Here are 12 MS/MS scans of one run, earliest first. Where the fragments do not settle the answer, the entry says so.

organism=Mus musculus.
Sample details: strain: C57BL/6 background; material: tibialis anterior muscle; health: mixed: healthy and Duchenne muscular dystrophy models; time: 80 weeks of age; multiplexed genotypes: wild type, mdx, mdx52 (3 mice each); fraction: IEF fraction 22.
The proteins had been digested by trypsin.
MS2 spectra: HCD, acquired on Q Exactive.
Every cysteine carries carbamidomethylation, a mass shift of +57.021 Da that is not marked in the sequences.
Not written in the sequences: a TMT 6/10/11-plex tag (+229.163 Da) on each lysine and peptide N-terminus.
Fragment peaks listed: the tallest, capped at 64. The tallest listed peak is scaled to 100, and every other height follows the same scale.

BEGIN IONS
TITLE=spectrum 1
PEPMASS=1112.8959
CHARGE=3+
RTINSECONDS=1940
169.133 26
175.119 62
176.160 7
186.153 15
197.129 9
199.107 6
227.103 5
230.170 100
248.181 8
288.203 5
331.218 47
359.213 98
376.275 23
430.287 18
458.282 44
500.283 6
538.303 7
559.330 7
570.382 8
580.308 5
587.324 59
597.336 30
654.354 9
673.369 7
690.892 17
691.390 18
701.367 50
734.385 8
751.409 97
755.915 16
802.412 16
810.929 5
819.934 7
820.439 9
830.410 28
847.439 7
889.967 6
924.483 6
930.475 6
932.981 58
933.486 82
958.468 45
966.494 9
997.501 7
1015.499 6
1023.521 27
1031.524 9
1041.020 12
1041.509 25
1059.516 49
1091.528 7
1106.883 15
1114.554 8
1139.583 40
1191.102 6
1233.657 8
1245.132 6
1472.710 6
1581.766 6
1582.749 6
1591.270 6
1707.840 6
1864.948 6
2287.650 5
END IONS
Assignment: EVENEQTPVSEPEEEKGSQPGPPVER isolated at M+1, probability 99%
Fragment ions:
175.119 → y1
500.283 → y4
597.336 → y5
654.354 → y6
751.409 → y7
966.494 → y9
1023.521 → y10
690.892 → y11^2+
819.934 → y13^2+
1864.948 → y15
932.981 → y15^2+
997.501 → y16^2+
1041.020 → y17^2+
359.213 → b1
458.282 → b2
587.324 → b3
701.367 → b4
830.410 → b5
958.468 → b6
1059.516 → b7
580.308 → y5-NH3
734.385 → y7-NH3
810.929 → y13-H2O^2+
1245.132 → y21-NH3^2+
1041.509 → b7-H2O
331.218 → a1
430.287 → a2
559.330 → a3
673.369 → a4
802.412 → a5
930.475 → a6
1031.524 → a7
1106.883 → prec-NH3^3+
169.133 → PV-CO internal
197.129 → PV internal
199.107 → TP internal
227.103 → EP internal
230.170 → intact tag
691.390 → y11^2+ M+1
820.439 → y13^2+ M+1
933.486 → y15^2+ M+1

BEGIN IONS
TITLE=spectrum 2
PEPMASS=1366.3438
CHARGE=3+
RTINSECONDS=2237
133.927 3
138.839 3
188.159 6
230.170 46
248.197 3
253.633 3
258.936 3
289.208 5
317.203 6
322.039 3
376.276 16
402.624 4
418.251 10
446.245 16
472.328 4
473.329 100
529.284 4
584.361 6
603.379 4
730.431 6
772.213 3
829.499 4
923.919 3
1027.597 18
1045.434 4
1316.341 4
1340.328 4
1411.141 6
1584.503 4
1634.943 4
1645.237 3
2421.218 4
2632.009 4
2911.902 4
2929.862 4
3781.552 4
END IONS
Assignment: SEM[+15.9949]ENQEQIEESKEQESSSGGSLAPTVQEPK isolated at M+1, probability 55%; alternatively something else, probability 45%
Fragment ions:
376.276 → y1
473.329 → y2
730.431 → y4
829.499 → y5
1027.597 → y7
317.203 → b1
446.245 → b2
584.361 → y3-H2O
529.284 → b3-CH4SO
289.208 → a1
418.251 → a2
230.170 → intact tag

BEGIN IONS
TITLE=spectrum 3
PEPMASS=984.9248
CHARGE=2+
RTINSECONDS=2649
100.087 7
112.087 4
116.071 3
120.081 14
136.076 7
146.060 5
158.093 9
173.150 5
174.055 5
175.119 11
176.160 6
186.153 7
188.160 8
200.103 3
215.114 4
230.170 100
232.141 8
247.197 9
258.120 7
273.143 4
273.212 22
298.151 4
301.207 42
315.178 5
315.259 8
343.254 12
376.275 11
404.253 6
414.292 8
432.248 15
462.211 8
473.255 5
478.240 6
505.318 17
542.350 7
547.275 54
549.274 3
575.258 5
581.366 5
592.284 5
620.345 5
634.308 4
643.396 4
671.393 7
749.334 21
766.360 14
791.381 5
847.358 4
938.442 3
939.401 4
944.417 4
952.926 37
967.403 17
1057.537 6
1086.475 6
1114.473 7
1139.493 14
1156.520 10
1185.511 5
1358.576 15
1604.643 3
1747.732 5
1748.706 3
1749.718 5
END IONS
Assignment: AMDSDW[+31.9898]FAQNYM[+15.9949]GR, probability 90%
Fragment ions:
175.119 → y1
232.141 → y2
301.207 → b1
432.248 → b2
547.275 → b3
634.308 → b4
749.334 → b5
967.403 → b6
1114.473 → b7
1185.511 → b8
158.093 → y1-NH3
215.114 → y2-NH3
315.178 → y3-CH4SO
478.240 → y4-CH4SO
592.284 → y5-CH4SO
791.381 → y7-CH4SO
938.442 → y8-CH4SO
1156.520 → y9-CH4SO
1358.576 → y11-CH4SO
1604.643 → y13-CH4SO
273.212 → a1
404.253 → a2
1086.475 → a7
952.926 → prec-CH4SO^2+
112.087 → R-NH3 immonium
120.081 → F immonium
136.076 → Y immonium
230.170 → intact tag

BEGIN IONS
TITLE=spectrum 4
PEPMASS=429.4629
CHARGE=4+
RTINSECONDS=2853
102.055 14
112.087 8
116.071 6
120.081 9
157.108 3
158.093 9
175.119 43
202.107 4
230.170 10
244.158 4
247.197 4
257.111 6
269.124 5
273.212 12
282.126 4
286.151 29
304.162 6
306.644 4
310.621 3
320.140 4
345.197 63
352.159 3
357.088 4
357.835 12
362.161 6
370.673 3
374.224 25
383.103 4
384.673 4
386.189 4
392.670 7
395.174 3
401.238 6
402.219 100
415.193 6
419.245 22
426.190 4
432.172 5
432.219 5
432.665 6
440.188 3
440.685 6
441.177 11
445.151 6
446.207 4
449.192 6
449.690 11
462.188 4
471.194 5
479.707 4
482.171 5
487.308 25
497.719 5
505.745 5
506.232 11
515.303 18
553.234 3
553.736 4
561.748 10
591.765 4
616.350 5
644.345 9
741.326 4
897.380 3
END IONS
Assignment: no reliable match

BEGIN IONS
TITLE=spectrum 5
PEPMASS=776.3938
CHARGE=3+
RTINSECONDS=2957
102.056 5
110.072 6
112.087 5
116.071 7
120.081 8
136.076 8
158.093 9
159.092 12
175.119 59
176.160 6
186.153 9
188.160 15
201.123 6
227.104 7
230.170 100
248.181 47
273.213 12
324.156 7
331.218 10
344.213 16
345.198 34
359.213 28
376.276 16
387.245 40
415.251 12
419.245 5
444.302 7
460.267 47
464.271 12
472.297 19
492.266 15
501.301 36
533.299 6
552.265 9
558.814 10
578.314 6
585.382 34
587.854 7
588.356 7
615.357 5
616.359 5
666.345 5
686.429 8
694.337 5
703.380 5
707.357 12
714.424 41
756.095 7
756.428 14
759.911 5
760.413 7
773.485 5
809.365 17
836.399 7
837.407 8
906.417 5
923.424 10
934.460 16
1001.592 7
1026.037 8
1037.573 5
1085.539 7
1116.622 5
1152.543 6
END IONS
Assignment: DFW[+15.9949]DNLEKETDWVR, probability 90%
Fragment ions:
175.119 → y1
460.267 → y3
759.911 → y10^2+
345.198 → b1
492.266 → b2
694.337 → b3
809.365 → b4
934.460 → b11^2+
158.093 → y1-NH3
464.271 → a2
666.345 → a3
588.356 → KET internal
703.380 → KETD internal
102.056 → E immonium
112.087 → R-NH3 immonium
120.081 → F immonium
159.092 → W immonium
230.170 → intact tag
760.413 → y10^2+ M+1

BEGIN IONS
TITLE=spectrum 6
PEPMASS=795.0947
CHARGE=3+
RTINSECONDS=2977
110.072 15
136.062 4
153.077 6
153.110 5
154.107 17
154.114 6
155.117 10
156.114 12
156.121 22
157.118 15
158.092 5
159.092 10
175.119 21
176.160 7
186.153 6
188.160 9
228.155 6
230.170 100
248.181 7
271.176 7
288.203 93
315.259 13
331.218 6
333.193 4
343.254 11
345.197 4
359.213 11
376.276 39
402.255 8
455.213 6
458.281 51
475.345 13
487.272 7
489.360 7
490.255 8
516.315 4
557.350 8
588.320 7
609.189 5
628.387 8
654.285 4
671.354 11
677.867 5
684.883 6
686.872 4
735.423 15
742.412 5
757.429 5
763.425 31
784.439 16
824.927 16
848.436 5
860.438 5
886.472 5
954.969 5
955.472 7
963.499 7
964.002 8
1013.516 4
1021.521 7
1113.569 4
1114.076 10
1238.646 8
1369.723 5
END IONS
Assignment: IDVAEEEKYD[-18.0106]M[+15.9949]EVK, probability 80%; alternatively IDVAEEEKYDM[+15.9949]E[-18.0106]VK, probability 10%
Fragment ions (first sequence):
376.276 → y1
475.345 → y2
848.436 → y5
684.883 → y7^2+
963.499 → y12^2+
343.254 → b1
458.281 → b2
557.350 → b3
628.387 → b4
757.429 → b5
886.472 → b6
954.969 → b12^2+
784.439 → y5-CH4SO
315.259 → a1
230.170 → intact tag
955.472 → b12^2+ M+1
964.002 → y12^2+ M+1

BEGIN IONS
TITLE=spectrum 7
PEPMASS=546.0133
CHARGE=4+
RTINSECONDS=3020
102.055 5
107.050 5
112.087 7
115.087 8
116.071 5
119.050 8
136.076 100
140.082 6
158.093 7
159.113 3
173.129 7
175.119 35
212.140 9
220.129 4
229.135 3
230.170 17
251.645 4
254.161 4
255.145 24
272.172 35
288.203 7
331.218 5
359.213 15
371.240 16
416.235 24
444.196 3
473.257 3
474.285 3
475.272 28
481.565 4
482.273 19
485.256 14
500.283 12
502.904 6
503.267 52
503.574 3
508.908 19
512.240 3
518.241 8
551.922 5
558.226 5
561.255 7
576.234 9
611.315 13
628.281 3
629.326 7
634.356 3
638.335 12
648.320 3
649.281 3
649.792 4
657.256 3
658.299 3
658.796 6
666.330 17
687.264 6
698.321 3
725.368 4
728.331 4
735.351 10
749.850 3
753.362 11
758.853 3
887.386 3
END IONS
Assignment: EGSYSISVLYGEEEVPR with a potassium ion in place of a proton (+37.956 Da); the site is not settled, probability 90%
Fragment ions:
175.119 → y1
272.172 → y2
371.240 → y3
500.283 → y4
629.326 → y5
658.299 → y11^2+
359.213 → b1
416.235 → b2
503.267 → b3
666.330 → b4
753.362 → b5
158.093 → y1-NH3
254.161 → y2-H2O
255.145 → y2-NH3
482.273 → y4-H2O
611.315 → y5-H2O
649.792 → y11-NH3^2+
749.850 → y13-NH3^2+
485.256 → b3-H2O
648.320 → b4-H2O
735.351 → b5-H2O
331.218 → a1
475.272 → a3
638.335 → a4
725.368 → a5
102.055 → E immonium
112.087 → R-NH3 immonium
136.076 → Y immonium
230.170 → intact tag

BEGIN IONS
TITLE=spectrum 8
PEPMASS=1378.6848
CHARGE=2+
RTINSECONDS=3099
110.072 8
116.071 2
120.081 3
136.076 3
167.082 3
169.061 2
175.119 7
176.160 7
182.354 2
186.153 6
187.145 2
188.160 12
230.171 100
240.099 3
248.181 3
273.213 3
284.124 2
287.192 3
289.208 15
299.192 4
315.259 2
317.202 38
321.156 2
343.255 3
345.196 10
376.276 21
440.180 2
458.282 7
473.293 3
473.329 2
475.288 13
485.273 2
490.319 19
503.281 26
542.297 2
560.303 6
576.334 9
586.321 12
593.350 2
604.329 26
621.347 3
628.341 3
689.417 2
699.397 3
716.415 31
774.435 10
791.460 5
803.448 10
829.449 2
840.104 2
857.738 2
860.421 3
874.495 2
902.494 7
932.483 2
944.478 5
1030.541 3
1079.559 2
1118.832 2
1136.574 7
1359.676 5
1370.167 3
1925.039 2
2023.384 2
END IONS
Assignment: SWTLGQQEAEMEGFESPENK isolated at M+1, probability 90%
Fragment ions:
376.276 → y1
490.319 → y2
716.415 → y4
803.448 → y5
932.483 → y6
1079.559 → y7
1136.574 → y8
317.202 → b1
503.281 → b2
604.329 → b3
774.435 → b5
902.494 → b6
1359.676 → b10
473.293 → y2-NH3
485.273 → b2-H2O
586.321 → b3-H2O
699.397 → b4-H2O
289.208 → a1
475.288 → a2
576.334 → a3
874.495 → a6
120.081 → F immonium
230.171 → intact tag

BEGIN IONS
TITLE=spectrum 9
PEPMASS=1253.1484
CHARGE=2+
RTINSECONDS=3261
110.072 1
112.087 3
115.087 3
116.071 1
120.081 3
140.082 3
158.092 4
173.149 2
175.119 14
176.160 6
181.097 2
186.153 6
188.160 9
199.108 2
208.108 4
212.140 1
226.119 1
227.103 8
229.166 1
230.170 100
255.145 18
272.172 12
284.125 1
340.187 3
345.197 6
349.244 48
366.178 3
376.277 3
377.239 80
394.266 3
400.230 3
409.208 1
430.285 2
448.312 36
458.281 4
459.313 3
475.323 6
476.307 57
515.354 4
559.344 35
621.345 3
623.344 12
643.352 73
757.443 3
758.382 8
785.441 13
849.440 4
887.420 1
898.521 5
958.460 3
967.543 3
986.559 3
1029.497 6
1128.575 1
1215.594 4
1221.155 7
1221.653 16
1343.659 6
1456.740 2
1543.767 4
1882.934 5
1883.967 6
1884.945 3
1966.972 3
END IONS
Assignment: FVM[+15.9949]PELSLGASVAAEDGSVQPR, probability 99%
Fragment ions:
175.119 → y1
272.172 → y2
400.230 → y3
643.352 → y6
758.382 → y7
887.420 → y8
958.460 → y9
1029.497 → y10
1128.575 → y11
1215.594 → y12
1343.659 → y14
1456.740 → y15
1543.767 → y16
377.239 → b1
476.307 → b2
623.344 → b3
849.440 → b5
158.092 → y1-NH3
255.145 → y2-NH3
559.344 → b3-CH4SO
785.441 → b5-CH4SO
898.521 → b6-CH4SO
349.244 → a1
448.312 → a2
1221.155 → prec-CH4SO^2+
199.108 → PE-CO internal
226.119 → QP internal
227.103 → PE internal
340.187 → PEL internal
112.087 → R-NH3 immonium
120.081 → F immonium
230.170 → intact tag
1221.653 → prec-CH4SO^2+ M+1

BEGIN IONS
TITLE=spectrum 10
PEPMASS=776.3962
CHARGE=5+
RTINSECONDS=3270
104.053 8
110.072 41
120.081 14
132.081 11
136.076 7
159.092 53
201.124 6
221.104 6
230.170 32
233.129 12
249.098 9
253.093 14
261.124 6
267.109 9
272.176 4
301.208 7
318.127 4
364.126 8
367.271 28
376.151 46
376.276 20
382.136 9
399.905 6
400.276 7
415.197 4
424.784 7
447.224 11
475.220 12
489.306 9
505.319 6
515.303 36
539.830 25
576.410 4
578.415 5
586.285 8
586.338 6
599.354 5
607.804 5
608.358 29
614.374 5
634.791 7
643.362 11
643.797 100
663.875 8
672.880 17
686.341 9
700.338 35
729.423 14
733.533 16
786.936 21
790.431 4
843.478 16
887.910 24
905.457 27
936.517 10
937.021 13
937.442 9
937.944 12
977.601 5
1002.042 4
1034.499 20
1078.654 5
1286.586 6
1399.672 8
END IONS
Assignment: AVDAGFDEHDIPYDVMWLDIEHTEDKK isolated at M+2, probability 99%
Fragment ions:
376.276 → y1
733.533 → y2
367.271 → y2^2+
424.784 → y3^2+
977.601 → y4
489.306 → y4^2+
1078.654 → y5
539.830 → y5^2+
608.358 → y6^2+
672.880 → y7^2+
729.423 → y8^2+
786.936 → y9^2+
843.478 → y10^2+
936.517 → y11^2+
1002.042 → y12^2+
301.208 → b1
400.276 → b2
515.303 → b3
586.338 → b4
643.362 → b5
790.431 → b6
905.457 → b7
1034.499 → b8
586.285 → b9^2+
1286.586 → b10
643.797 → b10^2+
1399.672 → b11
700.338 → b11^2+
887.910 → b14^2+
937.442 → b15^2+
599.354 → y6-H2O^2+
663.875 → y7-H2O^2+
634.791 → b10-H2O^2+
233.129 → PY-CO internal
249.098 → EH-H2O internal
253.093 → HD internal
261.124 → PY internal
267.109 → EH internal
318.127 → MW internal
364.126 → DEH-H2O internal
376.151 → PYD internal
382.136 → DEH internal
415.197 → WLD internal
475.220 → PYDV internal
104.053 → M immonium
110.072 → H immonium
120.081 → F immonium
136.076 → Y immonium
159.092 → W immonium
230.170 → intact tag
937.021 → y11^2+ M+1
937.944 → b15^2+ M+1

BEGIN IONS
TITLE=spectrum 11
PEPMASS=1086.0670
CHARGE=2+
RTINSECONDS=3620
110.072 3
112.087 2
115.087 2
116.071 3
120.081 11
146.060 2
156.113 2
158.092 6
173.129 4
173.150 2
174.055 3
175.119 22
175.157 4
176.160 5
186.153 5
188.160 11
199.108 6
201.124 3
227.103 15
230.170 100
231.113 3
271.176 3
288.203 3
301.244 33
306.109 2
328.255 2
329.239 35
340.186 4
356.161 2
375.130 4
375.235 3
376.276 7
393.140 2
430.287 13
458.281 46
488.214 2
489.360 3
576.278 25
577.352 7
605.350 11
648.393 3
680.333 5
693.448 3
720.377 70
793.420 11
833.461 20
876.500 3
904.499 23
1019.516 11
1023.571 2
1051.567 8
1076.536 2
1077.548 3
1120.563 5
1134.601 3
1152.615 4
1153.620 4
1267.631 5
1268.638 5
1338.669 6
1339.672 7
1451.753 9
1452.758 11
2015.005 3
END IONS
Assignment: VEFDLAFTPEISW[+31.9898]SLR, probability 90%
Fragment ions:
175.119 → y1
288.203 → y2
375.235 → y3
680.333 → y5
793.420 → y6
1019.516 → y8
1120.563 → y9
1267.631 → y10
1338.669 → y11
1451.753 → y12
329.239 → b1
458.281 → b2
605.350 → b3
720.377 → b4
833.461 → b5
904.499 → b6
1051.567 → b7
1152.615 → b8
158.092 → y1-NH3
271.176 → y2-NH3
576.278 → y4-NH3
1134.601 → b8-H2O
301.244 → a1
430.287 → a2
577.352 → a3
876.500 → a6
1023.571 → a7
1077.548 → prec-NH3^2+
173.129 → IS-CO internal
199.108 → TP internal
201.124 → IS internal
227.103 → PE internal
306.109 → SW[+31.9898] internal
340.186 → PEI internal
375.130 → SW[+31.9898]S-H2O internal
393.140 → SW[+31.9898]S internal
112.087 → R-NH3 immonium
120.081 → F immonium
230.170 → intact tag
1153.620 → b8 M+1
1268.638 → y10 M+1
1339.672 → y11 M+1
1452.758 → y12 M+1

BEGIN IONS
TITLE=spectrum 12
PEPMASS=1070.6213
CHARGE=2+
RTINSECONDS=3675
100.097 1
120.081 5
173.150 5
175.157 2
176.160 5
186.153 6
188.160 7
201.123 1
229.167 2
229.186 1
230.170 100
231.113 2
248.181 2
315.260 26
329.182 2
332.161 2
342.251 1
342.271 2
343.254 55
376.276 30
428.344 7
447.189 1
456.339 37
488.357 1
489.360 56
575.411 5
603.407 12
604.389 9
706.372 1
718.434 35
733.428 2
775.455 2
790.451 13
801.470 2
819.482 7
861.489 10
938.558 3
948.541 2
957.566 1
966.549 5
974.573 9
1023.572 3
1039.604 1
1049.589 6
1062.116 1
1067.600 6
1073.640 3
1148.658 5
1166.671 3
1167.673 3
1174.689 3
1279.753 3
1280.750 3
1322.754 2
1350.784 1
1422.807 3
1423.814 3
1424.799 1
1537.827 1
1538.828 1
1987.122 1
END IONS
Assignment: LLFN[+0.9840]TFTVLAGEDLK, probability 99%
Fragment ions:
376.276 → y1
489.360 → y2
604.389 → y3
733.428 → y4
790.451 → y5
861.489 → y6
974.573 → y7
1073.640 → y8
1174.689 → y9
1422.807 → y11
1537.827 → y12
343.254 → b1
456.339 → b2
603.407 → b3
718.434 → b4
819.482 → b5
966.549 → b6
1067.600 → b7
1166.671 → b8
1279.753 → b9
1350.784 → b10
801.470 → b5-H2O
948.541 → b6-H2O
1049.589 → b7-H2O
1148.658 → b8-H2O
315.260 → a1
428.344 → a2
575.411 → a3
938.558 → a6
1039.604 → a7
201.123 → TV internal
120.081 → F immonium
230.170 → intact tag
1167.673 → b8 M+1
1280.750 → b9 M+1
1423.814 → y11 M+1
1538.828 → y12 M+1